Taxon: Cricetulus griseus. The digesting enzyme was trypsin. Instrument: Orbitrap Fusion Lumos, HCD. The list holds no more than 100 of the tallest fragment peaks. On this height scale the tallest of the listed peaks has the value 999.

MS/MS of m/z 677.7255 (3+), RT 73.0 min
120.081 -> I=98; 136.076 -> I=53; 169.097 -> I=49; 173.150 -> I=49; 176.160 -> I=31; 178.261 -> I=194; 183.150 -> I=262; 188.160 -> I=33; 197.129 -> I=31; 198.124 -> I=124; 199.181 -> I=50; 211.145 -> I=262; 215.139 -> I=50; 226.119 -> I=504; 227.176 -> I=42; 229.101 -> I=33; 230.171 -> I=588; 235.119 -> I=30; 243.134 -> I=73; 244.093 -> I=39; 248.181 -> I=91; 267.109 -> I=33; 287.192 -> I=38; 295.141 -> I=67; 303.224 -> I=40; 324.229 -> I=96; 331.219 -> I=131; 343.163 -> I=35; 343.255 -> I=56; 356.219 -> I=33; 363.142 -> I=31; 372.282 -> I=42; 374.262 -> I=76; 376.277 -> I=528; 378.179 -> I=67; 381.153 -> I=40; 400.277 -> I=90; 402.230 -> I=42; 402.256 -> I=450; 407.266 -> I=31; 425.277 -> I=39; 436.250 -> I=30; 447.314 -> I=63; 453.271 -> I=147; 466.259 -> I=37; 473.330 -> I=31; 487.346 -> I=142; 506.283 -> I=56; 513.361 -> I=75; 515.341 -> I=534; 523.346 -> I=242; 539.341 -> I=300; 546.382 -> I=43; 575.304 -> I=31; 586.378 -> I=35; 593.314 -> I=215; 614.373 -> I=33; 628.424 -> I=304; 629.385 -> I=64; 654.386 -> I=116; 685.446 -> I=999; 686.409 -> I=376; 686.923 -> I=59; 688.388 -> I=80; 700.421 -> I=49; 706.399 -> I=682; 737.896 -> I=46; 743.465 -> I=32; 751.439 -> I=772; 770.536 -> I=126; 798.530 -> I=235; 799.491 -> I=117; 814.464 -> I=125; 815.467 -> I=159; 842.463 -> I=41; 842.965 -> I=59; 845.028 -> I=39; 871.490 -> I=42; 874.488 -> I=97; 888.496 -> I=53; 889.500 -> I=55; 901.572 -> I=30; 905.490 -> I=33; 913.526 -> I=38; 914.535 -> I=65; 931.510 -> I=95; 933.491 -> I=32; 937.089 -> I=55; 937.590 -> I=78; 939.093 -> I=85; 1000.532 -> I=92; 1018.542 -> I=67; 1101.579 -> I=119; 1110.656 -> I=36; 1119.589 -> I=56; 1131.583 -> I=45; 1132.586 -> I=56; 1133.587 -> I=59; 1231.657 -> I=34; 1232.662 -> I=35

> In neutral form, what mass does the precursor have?
Taking the proton mass 1.00728 off the m/z and then multiplying by 3 gives 2030.155 Da.

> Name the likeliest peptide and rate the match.
#1 (+229.16)-FESLPAGSTLIFYK(+229.16), very high, 99%

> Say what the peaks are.
immonium F = 120.081, immonium Y = 136.076, int. PAG = 226.119, whole tag = 230.171, y1 = 376.277, b2 = 506.283, y2 = 539.341, b3-H2O = 575.304, b3 = 593.314, y10-H2O(2+) = 654.386, y3 = 686.409, b4-H2O = 688.388, b4 = 706.399, y4 = 799.491, b6 = 874.488, b7 = 931.510, b8-H2O = 1000.532, b8 = 1018.542, b9-H2O = 1101.579, b9 = 1119.589
Probable co-eluting peptide: (+229.16)-TAILGLPQPLLEVNEHPMFK(+229.16) [z=4] - b2 = 402.256, b3 = 515.341, y2 = 523.346, b4 = 628.424, b5 = 685.446, y4 = 751.439, b6 = 798.530, y5 = 888.496, y7 = 1131.583